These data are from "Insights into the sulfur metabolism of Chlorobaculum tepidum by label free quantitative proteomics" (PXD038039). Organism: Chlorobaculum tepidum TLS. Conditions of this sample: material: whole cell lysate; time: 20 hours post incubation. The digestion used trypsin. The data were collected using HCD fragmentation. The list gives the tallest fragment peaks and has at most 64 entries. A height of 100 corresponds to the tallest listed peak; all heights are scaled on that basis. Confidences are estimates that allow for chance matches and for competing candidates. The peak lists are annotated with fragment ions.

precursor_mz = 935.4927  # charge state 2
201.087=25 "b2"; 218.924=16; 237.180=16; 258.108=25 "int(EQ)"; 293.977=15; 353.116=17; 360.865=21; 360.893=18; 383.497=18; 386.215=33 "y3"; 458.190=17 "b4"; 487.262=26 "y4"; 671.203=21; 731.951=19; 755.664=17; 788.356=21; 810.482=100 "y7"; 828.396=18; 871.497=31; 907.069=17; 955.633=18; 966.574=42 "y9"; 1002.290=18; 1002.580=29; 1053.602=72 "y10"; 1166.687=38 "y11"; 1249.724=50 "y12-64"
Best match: AEEQVM[+15.9949]LSGVPILTPNR, almost certain
Modifications: oxidation on M6; Elemental formula: C80H136N22O27S; Monoisotopic mass: 1868.9666 Da; Precursor error: +2.3 ppm; Matched intensity: 56%; Bond coverage: 8 of 16; Source protein: Glycosyl transferase family 1 domain-containing protein (CT2204, Q8KAF8); Location: 182-198; Organism: Chlorobaculum tepidum; Measured neutral mass: 1868.971 Da